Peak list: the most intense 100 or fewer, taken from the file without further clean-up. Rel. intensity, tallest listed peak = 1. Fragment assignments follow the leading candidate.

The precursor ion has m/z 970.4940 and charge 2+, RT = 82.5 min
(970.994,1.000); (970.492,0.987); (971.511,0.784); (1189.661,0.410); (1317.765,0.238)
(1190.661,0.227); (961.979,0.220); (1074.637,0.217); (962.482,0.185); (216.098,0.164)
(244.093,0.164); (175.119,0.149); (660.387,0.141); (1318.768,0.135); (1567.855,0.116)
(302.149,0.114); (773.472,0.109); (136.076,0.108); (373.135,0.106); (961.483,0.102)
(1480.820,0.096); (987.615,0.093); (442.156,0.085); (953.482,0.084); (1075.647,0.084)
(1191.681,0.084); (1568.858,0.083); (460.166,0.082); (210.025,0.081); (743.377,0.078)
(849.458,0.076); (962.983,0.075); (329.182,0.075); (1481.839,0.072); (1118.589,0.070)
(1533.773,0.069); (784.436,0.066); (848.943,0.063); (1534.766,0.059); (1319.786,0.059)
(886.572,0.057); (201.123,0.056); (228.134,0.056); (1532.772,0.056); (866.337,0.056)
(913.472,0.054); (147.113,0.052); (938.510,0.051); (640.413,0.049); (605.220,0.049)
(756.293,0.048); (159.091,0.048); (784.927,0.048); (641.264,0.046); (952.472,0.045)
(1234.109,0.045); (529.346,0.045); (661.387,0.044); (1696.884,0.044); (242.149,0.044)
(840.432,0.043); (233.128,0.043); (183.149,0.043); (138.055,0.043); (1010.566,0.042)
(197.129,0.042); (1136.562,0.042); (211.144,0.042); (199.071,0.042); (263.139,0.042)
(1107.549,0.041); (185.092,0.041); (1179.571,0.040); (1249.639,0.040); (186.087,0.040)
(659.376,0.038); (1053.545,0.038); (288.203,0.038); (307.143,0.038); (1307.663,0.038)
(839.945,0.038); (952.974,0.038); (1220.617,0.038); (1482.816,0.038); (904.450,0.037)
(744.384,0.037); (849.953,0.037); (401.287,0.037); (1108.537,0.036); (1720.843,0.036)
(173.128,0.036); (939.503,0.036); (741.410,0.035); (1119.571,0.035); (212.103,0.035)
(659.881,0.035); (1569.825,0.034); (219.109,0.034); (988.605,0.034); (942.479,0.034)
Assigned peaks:
* 136.076 = imm Y
* 175.119 = y1
* 216.098 = a2
* 242.149 = int. QL
* 244.093 = b2
* 288.203 = y2
* 373.135 = b3
* 401.287 = y3
* 442.156 = b4-18
* 460.166 = b4
* 529.346 = y4
* 605.220 = b5-18
* 659.376 = y11(2+)
* 659.881 = y11(2+) M+1
* 660.387 = y5
* 661.387 = y5 M+1
* 773.472 = y6
* 784.436 = y13(2+)
* 839.945 = y14-18(2+)
* 840.432 = y14-17(2+)
* 848.943 = y14(2+)
* 913.472 = y15(2+)
* 961.483 = p-18(2+)
* 961.979 = p-17(2+)
* 962.482 = p-17(2+) M+1
* 962.983 = p-17(2+) M+2
* 970.492 = p(2+)
* 970.994 = p(2+) M+1
* 987.615 = y8
* 1074.637 = y9
* 1075.647 = y9 M+1
* 1189.661 = y10
* 1190.661 = y10 M+1
* 1317.765 = y11
* 1318.768 = y11 M+1
* 1480.820 = y12
* 1567.855 = y13
* 1568.858 = y13 M+1
* 1696.884 = y14
Proposed sequence: NEESYKDSTLIMQLLR
P(correct): 99%
Molecular formula: C83H138N22O29S; Theoretical neutral mass: 1938.9721 Da; Mass error: +0.7 ppm; Backbone bonds with an ion: 14 of 15; From protein: 14-3-3 protein beta/alpha (YWHAB, P31946); Location: 209-224; Residues whose order the peaks leave open: T9-L10

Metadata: Derived from Homo sapiens. Experimental condition: material: lung tissue; clinical group: lung adenocarcinoma tumor; method: nanoLC-MS/MS, Q Exactive Plus, data-dependent, label-free. Tandem mass spectra were obtained by HCD.